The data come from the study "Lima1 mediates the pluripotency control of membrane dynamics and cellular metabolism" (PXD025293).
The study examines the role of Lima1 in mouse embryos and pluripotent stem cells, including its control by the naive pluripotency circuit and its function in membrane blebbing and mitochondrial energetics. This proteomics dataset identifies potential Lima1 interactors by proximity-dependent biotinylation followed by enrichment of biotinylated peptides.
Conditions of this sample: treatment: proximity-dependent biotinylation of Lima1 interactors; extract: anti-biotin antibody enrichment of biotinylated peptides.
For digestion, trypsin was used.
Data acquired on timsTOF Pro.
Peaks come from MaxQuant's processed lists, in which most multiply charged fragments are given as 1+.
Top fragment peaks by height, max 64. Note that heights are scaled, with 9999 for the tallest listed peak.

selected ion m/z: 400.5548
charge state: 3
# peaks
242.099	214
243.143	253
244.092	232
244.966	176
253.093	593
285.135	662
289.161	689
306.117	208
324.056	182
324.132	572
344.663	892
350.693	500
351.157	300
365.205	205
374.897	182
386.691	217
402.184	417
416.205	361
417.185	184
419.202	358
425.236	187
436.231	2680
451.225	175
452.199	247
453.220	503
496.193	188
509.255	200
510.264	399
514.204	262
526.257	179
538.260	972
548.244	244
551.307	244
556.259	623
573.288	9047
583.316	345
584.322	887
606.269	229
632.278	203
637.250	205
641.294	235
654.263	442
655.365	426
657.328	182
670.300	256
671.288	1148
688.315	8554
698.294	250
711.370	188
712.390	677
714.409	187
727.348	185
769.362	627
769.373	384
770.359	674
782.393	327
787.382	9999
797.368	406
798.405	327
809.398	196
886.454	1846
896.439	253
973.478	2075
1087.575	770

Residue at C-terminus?
Residue: arginine (R).

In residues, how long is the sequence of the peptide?
10 residues.

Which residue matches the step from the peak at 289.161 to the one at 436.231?
The distance between the peaks is 147.070, which fits the residue mass of phenylalanine (F), 147.068.

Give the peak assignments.
289.161 = y2+, 436.231 = y3+, 573.288 = y4+, 688.315 = y5+, 344.663 = y5++, 787.382 = y6+, 886.454 = y7+, 973.478 = y8+, 419.202 = y3-NH3+, 556.259 = y4-NH3+, 670.300 = y5-H2O+, 671.288 = y5-NH3+, 769.373 = y6-H2O+, 770.359 = y6-NH3+, 253.093 = int. DH, 285.135 = int. HF, 451.225 = int. VVDH, 514.204 = int. DHFN

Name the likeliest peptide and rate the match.
1. LLSVVDHFNR - 99%